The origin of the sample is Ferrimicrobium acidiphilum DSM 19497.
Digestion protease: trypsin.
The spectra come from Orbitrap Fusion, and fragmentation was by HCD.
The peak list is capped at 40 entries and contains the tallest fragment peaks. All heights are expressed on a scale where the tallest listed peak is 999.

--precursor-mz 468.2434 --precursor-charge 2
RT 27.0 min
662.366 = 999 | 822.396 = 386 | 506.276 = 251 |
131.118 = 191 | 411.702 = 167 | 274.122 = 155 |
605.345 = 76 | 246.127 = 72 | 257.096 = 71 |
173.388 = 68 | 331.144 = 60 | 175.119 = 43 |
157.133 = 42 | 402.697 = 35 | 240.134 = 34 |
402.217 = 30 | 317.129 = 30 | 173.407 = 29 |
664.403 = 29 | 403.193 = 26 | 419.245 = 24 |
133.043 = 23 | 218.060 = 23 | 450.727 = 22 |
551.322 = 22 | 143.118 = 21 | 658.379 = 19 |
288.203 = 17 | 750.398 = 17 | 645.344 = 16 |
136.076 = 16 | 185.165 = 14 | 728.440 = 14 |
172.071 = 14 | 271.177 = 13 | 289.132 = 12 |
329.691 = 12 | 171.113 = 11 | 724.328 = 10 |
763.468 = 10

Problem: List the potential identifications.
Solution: LC[Carbamidomethyl]GVSMLR
Estimated confidence: 0.99
Close rivals: none

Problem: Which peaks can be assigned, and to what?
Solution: 133.043 -> imm C(cam) | 175.119 -> y1 | 218.060 -> internal C[Carbamidomethyl]G | 246.127 -> a2 | 271.177 -> y2-NH3 | 274.122 -> b2 | 288.203 -> y2 | 317.129 -> internal C[Carbamidomethyl]GV | 331.144 -> b3 | 402.217 -> y3-NH3 | 402.697 -> y7-H2O^2 | 403.193 -> y7-NH3^2 | 411.702 -> y7^2 | 419.245 -> y3 | 506.276 -> y4 | 605.345 -> y5 | 645.344 -> y6-NH3 | 662.366 -> y6 | 822.396 -> y7

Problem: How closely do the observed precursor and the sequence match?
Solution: Expected m/z 468.2437; deviation -0.6 ppm.

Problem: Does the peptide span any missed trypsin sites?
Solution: It has none.